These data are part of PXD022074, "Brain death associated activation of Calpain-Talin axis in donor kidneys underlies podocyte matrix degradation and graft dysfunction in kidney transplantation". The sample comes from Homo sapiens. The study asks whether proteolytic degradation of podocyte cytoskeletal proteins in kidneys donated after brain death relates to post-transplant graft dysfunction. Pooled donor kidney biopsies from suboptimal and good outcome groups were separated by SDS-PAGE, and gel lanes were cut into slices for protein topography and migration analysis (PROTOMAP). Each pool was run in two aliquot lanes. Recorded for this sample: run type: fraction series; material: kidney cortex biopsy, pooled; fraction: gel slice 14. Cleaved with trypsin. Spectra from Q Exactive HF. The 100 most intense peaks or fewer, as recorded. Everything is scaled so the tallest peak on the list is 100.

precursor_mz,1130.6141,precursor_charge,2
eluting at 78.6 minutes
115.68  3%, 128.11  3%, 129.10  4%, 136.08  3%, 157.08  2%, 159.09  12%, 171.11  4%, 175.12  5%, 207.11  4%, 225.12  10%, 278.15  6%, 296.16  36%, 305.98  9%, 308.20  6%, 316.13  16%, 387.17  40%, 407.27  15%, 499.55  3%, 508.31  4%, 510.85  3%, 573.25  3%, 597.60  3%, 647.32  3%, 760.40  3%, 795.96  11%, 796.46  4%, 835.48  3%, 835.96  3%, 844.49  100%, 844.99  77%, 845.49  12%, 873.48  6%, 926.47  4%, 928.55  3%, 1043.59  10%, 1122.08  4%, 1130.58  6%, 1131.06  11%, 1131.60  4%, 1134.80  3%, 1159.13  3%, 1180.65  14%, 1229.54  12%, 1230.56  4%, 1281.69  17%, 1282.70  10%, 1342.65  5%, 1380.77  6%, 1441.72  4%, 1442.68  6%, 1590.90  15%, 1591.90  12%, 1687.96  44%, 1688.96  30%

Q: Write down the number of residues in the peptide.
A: Length: 19 residues.

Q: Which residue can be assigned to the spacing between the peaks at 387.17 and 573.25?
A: Difference 186.08, in line with tryptophan (W) (residue mass 186.08).

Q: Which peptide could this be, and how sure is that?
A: [Acetyl]-LC[Carbamidomethyl]AWPPLVTHGLLLQAWSR
Certainty: 0.90

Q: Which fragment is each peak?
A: a1 128.11; imm W 159.09; int GL 171.11; y1 175.12; int PPL 308.20; b2 316.13; b3 387.17; int PPLVT 508.31; b4 573.25; y5 647.32; y6 760.40; y14++ 795.96; y14++ isotope 796.46; y15-H2O++ 835.48; y15-NH3++ 835.96; y15++ 844.49; y15++ isotope 844.99; y15++ 2nd isotope 845.49; y7 873.48; y9 1043.59; prec-NH3++ 1122.08; y10 1180.65; y11 1281.69; y11 isotope 1282.70; y12 1380.77; y14 1590.90; y14 isotope 1591.90; y15 1687.96; y15 isotope 1688.96